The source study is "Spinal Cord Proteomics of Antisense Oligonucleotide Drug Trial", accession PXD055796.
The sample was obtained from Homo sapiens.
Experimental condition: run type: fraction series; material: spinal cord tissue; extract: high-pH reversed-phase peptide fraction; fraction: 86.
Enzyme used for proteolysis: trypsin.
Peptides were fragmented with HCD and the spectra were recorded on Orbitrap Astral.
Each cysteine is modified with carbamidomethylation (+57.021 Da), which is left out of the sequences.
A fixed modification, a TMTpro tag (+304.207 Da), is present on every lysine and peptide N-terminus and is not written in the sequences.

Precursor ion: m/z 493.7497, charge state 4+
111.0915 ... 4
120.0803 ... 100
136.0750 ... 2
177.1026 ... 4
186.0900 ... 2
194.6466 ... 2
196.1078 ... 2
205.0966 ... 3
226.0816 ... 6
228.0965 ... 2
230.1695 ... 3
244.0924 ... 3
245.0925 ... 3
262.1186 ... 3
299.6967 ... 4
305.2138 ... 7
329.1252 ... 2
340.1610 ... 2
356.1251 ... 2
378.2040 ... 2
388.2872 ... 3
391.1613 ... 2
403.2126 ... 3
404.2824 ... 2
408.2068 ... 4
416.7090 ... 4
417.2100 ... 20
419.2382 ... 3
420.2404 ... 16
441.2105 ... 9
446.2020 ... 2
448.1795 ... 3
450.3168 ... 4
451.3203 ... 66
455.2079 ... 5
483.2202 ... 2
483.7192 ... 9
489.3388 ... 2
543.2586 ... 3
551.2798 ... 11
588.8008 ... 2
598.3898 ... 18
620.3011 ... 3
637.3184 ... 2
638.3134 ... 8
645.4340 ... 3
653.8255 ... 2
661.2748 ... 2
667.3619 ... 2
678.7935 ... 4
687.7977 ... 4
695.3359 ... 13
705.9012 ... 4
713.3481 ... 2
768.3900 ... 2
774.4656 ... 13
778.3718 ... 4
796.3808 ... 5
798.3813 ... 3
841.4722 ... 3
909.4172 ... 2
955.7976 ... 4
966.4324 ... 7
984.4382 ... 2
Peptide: DMSGTMGFNEFK
Posterior probability: 0.99
Alternatives: -
Mods: only the fixed ones; Formula: C74[13C]14H136N16[15N]4O26S2; Precursor mass error: -1.5 ppm; Bonds covered: 9 of 11; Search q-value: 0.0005; Protein: Sorcin (SRI, P30626); Species: Homo sapiens; Neutral mass: 1970.970 Da
Fragment matches: immonium F at 120.0803, internal GF-CO at 177.1026, internal GF at 205.0966, internal NE-H2O at 226.0816, internal NE at 244.0924, internal FN at 262.1186, y2^2 at 299.6967, cleaved tag at 305.2138, internal FNE at 391.1613, b1 at 420.2404, internal GFNE at 448.1795, y1 at 451.3203, b2 at 551.2798, y7^2 at 588.8008, y2 at 598.3898, b3-H2O at 620.3011, b3 at 638.3134, b4 at 695.3359, a5 at 768.3900, b5-H2O at 778.3718, b5 at 796.3808, y4 at 841.4722, b6-H2O at 909.4172, b7-H2O at 966.4324, b7 at 984.4382